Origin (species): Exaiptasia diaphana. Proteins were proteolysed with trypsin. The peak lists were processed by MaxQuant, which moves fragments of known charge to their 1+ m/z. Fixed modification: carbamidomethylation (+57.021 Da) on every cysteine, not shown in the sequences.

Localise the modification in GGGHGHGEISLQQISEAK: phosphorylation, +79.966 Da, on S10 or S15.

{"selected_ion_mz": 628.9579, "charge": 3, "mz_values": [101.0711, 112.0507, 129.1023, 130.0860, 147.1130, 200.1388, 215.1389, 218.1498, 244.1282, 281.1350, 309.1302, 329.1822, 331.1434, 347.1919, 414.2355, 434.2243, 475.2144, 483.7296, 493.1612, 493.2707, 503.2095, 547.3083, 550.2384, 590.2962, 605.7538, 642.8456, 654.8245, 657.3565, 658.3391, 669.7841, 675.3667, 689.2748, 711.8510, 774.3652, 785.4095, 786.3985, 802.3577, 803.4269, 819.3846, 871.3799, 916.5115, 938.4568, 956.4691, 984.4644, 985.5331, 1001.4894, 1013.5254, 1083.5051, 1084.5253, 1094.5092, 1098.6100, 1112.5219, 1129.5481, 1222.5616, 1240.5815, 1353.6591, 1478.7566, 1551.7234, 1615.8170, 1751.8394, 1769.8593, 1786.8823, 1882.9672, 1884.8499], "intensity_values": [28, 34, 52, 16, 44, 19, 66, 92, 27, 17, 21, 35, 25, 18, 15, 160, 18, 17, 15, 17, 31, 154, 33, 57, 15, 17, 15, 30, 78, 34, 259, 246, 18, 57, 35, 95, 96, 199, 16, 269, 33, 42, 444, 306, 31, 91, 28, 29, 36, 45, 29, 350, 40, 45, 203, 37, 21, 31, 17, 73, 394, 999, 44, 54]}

The modification is on S10: GGGHGHGEIS[+79.9663]LQQISEAK. The ion evidence from y4 at 434.2243, y6 at 675.3667 and y7 at 803.4269 matches a modified S10 and not a modification on S15.

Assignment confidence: confident
Marked peaks:
* 147.1130 = y1
* 218.1498 = y2
* 347.1919 = y3
* 434.2243 = y4
* 547.3083 = y5
* 675.3667 = y6
* 803.4269 = y7
* 916.5115 = y8
* 1083.5051 = y9
* 309.1302 = b4
* 503.2095 = b6
* 689.2748 = b8
* 802.3577 = b9
* 605.7538 = b12^2
* 669.7841 = b13^2
* 129.1023 = y1-H2O
* 130.0860 = y1-NH3
* 200.1388 = y2-H2O
* 329.1822 = y3-H2O
* 657.3565 = y6-H2O
* 658.3391 = y6-NH3
* 785.4095 = y7-H2O
* 786.3985 = y7-NH3
* 985.5331 = y9-H3PO4
* 493.2707 = y9-H3PO4^2
* 1098.6100 = y10-H3PO4
* 642.8456 = y12-H3PO4^2
* 1478.7566 = y14-H3PO4
* 1615.8170 = y15-H3PO4
* 871.3799 = b10-H3PO4
* 984.4644 = b11-H3PO4
* 1112.5219 = b12-H3PO4
* 1240.5815 = b13-H3PO4
* 1353.6591 = b14-H3PO4
* 281.1350 = a4
* 475.2144 = a6
* 774.3652 = a9
* 1884.8499 = parent
* 101.0711 = Q immonium
* 1084.5253 = y9 13C